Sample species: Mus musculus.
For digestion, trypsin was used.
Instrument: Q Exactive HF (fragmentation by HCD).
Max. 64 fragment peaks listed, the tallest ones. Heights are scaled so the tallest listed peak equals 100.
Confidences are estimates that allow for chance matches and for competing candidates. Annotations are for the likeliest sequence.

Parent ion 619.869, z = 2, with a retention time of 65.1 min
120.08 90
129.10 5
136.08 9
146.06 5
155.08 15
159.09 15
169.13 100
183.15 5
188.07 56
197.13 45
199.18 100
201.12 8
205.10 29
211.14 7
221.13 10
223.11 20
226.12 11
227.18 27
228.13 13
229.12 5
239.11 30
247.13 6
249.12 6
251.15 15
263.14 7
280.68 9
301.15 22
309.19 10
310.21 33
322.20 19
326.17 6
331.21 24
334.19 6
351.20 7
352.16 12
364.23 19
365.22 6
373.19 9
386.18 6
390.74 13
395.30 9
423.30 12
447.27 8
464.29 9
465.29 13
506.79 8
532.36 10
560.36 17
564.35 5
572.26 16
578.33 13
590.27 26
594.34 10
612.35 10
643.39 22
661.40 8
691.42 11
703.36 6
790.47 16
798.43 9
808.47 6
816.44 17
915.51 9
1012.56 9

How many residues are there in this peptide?
10 amino acid residues.

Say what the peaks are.
y1 (205.10), y2 (352.16), y4 (590.27), y5 (703.36), y6 (816.44), y7 (915.51), y8 (1012.56), y8^2 (506.79), b2 (227.18), b4 (423.30), y4-H2O (572.26), y6-H2O (798.43), a2 (199.18), a4 (395.30), internal-LPV (310.21), internal-LIH (364.23), internal-HTF (386.18), internal-LIHT (465.29), internal-PVLIH (560.36), internal-PVLIHT (661.40), imm F (120.08), imm W (159.09)

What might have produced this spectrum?
LLPVLIHTFW [99%]